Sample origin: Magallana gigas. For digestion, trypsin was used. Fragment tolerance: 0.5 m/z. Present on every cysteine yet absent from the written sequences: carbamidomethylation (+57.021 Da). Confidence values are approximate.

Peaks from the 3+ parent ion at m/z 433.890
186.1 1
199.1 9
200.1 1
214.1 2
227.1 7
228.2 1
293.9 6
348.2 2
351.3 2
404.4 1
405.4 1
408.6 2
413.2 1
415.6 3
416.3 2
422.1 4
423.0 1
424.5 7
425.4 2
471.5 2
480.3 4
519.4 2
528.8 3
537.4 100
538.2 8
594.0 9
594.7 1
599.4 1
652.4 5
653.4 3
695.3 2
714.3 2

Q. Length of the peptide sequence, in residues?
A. A total of 11 residues.

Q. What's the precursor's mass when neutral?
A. 1298.648 Da, i.e. (m/z − 1.00728) × 3.

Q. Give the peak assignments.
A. a2 = 199.1, b2 = 227.1, y5++ = 293.9, y7++ = 415.6, y8++ = 480.3, y9++ = 537.4, y10++ = 594.0

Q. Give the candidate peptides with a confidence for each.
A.
  LLNEEDPDKAR, probability 99%